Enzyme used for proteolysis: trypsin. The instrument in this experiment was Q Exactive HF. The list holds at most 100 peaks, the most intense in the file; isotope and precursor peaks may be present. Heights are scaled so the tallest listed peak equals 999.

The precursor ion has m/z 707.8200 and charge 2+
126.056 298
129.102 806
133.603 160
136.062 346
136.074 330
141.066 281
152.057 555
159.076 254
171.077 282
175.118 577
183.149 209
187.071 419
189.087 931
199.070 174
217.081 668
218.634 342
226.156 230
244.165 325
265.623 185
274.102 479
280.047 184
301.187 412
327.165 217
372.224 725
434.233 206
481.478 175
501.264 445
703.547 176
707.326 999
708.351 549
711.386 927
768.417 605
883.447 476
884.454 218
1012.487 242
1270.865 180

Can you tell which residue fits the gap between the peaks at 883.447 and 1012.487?
The residue matching the gap of 129.040 is glutamate (E), residue mass 129.043.

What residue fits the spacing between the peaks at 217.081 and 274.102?
Spacing 57.021 -> glycine (G), residue mass 57.021.

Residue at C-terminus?
It is lysine (K).

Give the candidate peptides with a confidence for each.
SEGEEDGPIEAGPK (prob. 99%)

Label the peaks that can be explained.
a2 189.087 | y1-H2O 129.102 | y4 372.224 | b2 217.081 | y8 768.417 | b3 274.102 | y9 883.447 | y5 501.264 | internal EG 187.071 | y3 301.187 | y2 244.165 | internal EG-CO 159.076 | y10 1012.487 | y9 isotope 884.454 | b2-H2O 199.070

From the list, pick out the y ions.
y2, y3, y4, y5, y8, y9 and y10.

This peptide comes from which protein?
Nuclear cap-binding protein subunit 1 (CNMCM8927_001389, A0AAN5YIU5, Aspergillus lentulus), residues 272 to 285 (not unique: other genes encoding it, 1).

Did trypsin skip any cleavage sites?
Count: 0.

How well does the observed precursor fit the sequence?
The computed m/z is 707.8203; the error is therefore -0.4 ppm.